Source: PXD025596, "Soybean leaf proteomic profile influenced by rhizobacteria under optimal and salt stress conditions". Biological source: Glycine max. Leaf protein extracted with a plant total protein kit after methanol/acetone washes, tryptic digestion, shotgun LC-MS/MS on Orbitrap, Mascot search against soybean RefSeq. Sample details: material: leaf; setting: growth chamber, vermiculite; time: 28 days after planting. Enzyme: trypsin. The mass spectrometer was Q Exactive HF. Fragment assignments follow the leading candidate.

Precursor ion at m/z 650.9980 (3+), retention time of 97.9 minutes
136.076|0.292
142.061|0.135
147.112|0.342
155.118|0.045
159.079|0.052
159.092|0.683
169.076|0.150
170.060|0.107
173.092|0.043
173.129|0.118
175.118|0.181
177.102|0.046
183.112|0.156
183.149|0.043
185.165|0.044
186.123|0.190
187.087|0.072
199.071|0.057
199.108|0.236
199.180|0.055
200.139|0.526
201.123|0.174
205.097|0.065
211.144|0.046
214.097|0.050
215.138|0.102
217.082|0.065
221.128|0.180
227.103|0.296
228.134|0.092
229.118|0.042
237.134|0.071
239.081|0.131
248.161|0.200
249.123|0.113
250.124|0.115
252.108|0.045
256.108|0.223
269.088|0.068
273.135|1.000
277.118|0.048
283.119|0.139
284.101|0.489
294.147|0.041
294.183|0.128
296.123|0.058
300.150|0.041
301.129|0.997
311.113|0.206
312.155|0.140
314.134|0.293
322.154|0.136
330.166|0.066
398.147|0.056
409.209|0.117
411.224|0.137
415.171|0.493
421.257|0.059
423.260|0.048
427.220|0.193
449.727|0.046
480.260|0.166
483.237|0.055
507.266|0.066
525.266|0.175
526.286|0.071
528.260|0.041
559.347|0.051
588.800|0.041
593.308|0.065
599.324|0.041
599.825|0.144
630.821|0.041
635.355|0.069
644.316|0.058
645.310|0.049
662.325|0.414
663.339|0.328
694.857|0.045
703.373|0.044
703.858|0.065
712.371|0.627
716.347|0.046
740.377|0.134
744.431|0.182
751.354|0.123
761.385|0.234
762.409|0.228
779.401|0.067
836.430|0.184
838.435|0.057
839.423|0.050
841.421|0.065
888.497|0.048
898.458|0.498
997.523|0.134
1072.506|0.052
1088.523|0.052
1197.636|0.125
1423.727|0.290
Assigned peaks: 147.112 -> y1 | 248.161 -> y2 | 411.224 -> y3 | 525.266 -> y4 | 662.325 -> y5 | 761.385 -> y6 | 898.458 -> y7 | 449.727 -> y7++ | 997.523 -> y8 | 1197.636 -> y10 | 599.324 -> y10++ | 1423.727 -> y12 | 712.371 -> y12++ | 301.129 -> b2 | 415.171 -> b3 | 528.260 -> b4 | 644.316 -> y5-H2O | 703.373 -> y12-H2O++ | 703.858 -> y12-NH3++ | 283.119 -> b2-H2O | 284.101 -> b2-NH3 | 398.147 -> b3-NH3 | 273.135 -> a2 | 173.129 -> internal SL-CO | 183.112 -> internal SL-H2O | 183.149 -> internal IP-CO | 199.071 -> internal ES-H2O | 199.108 -> internal PE-CO | 200.139 -> internal NI-CO | 201.123 -> internal SL | 211.144 -> internal IP | 217.082 -> internal ES | 227.103 -> internal PE | 228.134 -> internal NI | 237.134 -> internal VH | 252.108 -> internal HN | 296.123 -> internal PES-H2O | 312.155 -> internal ESL-H2O | 314.134 -> internal PES | 330.166 -> internal ESL | 427.220 -> internal IPES | 526.286 -> internal PESLV | 136.076 -> imm Y | 159.092 -> imm W
Proposed peptides:
1. NWNIPESLVHVHNYTK: almost certain, 99%
Mods: none | Monoisotopic mass: 1949.9748 Da | Intensity explained: 66% | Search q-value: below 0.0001 | Observed mass: 1949.972 Da